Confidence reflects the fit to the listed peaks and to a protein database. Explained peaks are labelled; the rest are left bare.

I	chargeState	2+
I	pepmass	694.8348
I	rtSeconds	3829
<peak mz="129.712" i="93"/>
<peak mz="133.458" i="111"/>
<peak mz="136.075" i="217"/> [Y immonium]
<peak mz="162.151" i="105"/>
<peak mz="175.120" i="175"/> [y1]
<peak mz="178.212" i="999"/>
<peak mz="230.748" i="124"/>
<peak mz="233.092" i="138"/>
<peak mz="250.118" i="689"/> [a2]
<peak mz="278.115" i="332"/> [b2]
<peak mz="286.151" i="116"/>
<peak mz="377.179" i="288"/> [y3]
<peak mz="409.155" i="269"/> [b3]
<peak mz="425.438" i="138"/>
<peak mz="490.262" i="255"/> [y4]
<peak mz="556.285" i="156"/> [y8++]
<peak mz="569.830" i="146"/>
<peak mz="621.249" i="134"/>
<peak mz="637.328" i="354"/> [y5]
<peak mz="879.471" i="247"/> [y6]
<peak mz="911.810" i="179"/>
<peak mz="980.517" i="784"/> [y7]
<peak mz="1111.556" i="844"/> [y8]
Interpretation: NYMTK(+114.04)FLSDR, firm, 99%
PTMs: a diglycine remnant of ubiquitin on K5
Elemental formula: C60H93N17O19S
Matched intensity: 67%
Bonds covered: 7 of 9
From protein: Cystathionine beta-synthase (CBS, P35520)
Organism: Homo sapiens

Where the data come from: Species sampled: Homo sapiens. Conditions of this sample: strain: HEK293T; material: cells; genotype: mysterin ATPase mutant (K2426A/K2775A) overexpression; extract: K-ε-GG ubiquitin remnant peptide enrichment. Digest: trypsin. Acquired on Orbitrap Fusion Lumos with HCD.